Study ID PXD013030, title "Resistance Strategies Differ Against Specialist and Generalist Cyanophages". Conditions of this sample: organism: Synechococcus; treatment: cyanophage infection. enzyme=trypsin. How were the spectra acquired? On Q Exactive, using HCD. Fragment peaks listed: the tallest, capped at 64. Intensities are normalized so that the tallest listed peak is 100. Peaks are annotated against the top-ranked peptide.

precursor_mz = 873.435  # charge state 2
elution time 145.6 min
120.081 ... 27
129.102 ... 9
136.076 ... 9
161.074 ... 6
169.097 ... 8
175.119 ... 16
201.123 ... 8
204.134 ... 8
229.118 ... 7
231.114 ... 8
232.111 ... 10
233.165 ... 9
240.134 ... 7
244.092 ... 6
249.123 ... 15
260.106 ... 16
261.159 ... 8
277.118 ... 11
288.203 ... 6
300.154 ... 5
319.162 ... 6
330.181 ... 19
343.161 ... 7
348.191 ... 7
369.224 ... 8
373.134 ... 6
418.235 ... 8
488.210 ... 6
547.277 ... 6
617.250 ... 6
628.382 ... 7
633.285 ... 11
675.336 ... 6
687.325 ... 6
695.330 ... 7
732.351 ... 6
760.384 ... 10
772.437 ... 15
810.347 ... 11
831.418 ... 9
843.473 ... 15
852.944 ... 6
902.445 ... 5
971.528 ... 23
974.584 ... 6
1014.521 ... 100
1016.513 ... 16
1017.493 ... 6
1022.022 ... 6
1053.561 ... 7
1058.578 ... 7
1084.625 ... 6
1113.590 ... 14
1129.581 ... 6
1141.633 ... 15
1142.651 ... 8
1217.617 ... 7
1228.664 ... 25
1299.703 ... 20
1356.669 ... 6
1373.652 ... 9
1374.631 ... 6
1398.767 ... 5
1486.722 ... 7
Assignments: 120.08 is F immonium, 175.12 is y1, 233.17 is a2, 261.16 is b2, 343.16 is internal NEV, 373.13 is internal ENE, 418.24 is y4, 547.28 is y5, 633.29 is b5, 675.34 is y6, 732.35 is b6, 1014.52 is y9, 1113.59 is y10, 1356.67 is y12
Candidates: {"LFENEVPEIQEGSVR": 0.99}
Intensity explained: 33% | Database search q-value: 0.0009 | Observed mass: 1744.855 Da | Peptide ends: one end was not made by the enzyme